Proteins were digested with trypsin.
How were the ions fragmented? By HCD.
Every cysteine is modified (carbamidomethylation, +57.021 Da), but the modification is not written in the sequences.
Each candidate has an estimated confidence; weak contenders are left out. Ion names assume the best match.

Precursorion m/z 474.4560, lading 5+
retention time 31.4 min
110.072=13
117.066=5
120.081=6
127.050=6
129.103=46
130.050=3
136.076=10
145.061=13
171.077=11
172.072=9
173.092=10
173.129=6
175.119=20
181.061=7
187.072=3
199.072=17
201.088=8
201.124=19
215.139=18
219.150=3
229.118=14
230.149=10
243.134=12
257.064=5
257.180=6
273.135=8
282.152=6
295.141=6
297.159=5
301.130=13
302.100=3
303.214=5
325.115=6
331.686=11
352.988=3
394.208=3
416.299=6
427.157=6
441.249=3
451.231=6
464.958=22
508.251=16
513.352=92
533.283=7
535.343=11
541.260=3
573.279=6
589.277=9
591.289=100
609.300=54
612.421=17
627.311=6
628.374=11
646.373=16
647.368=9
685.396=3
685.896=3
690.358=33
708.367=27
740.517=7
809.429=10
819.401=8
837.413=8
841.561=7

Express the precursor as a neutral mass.
2367.244 Da, where the mass equals 5 times (m/z − 1.00728).

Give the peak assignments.
175.119: y1 +R, 303.214: y2 +K, 416.299: y3 +L, 513.352: y4 +P, 257.180: y4²⁺, 612.421: y5 +V, 740.517: y6 +K, 841.561: y7 +T, 535.343: y9²⁺ +DL, 628.374: y11²⁺ +GE, 685.396: y12²⁺ +N, 187.072: b2 +EG, 627.311: b7, 297.159: b3-H2O, 394.208: b4-H2O, 451.231: b5-H2O, 508.251: b6-H2O, 609.300: b7-H2O, 708.367: b8-H2O, 837.413: b9-H2O, 302.100: internal GED, 541.260: internal PGGTVE, 685.896: y12²⁺ M+1

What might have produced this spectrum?
EGKPGGTVESGNGEDLTKVPLKR
Confidence in the match: 0.99

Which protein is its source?
Lariat debranching enzyme (DBR1, Q9UK59), residues 490 to 512.

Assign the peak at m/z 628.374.
m/z 628.374 is due to y11²⁺, that is, the last 11 residues (GEDLTKVPLKR), charge 2+.

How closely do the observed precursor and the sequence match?
Theoretical m/z = 474.4552, thus error = +1.8 ppm.